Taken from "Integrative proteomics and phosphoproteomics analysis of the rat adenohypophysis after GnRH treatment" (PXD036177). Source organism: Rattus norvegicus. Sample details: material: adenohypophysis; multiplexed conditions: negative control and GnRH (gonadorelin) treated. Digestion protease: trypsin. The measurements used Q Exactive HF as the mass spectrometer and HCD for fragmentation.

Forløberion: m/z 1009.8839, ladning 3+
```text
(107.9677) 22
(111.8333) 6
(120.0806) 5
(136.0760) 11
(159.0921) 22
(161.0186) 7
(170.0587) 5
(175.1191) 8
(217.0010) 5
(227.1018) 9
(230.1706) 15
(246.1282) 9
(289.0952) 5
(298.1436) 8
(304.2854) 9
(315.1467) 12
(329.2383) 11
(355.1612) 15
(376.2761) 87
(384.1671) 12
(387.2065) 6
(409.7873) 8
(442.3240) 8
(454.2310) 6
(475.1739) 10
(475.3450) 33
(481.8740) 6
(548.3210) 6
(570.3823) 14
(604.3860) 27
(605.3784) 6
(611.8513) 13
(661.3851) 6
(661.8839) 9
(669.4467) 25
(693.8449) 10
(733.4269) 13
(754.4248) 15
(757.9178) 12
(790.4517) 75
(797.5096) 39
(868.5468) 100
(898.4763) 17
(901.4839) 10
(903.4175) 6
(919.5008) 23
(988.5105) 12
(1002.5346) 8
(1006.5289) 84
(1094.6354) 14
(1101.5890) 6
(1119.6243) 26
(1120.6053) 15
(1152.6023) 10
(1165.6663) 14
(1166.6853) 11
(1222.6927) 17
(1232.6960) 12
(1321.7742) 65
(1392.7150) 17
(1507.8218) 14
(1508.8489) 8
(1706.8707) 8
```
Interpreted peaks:
376.28	y1 +K[+229.1629]
475.35	y2 +V
604.39	y3 +E
733.43	y4 +E
790.45	y5 +G
919.50	y6 +E
1006.53	y7 +S
1119.62	y8 +L
1232.70	y9 +L
1392.72	y10 +C[+57.0215]
1706.87	y12 +WQ
329.24	b1 +[+229.1629]-V
442.32	b2 +I
570.38	b3 +Q
669.45	b4 +V
797.51	b5 +Q
868.55	b6 +A
1094.64	b8 +PE
1165.67	b9 +A
1222.69	b10 +G
1321.77	b11 +V
1507.82	b12 +W
901.48	y6-H2O
988.51	y7-H2O
1101.59	y8-H2O
227.10	int(PE)
289.10	int(QC[+57.0215])
315.15	int(WQ)
355.16	int(PEAG)
387.21	int(C[+57.0215]LL)
454.23	int(PEAGV)
475.17	int(WQC[+57.0215])
159.09	W immonium
230.17	tag ion
Match: [+229.1629]-VIQVQAPEAGVWQC[+57.0215]LLSEGEEVK[+229.1629] (99%)
Modified residues: a TMT 6/10/11-plex tag on the N-terminus, carbamidomethylation on C14 and a TMT 6/10/11-plex tag on K23 | Formula: C129[13C]8H221N31[15N]2O41S | Calculated mass: 3026.6153 Da | Error: +4.8 ppm | Share of listed intensity explained: 76% | Stretches of unproven order: P7-E8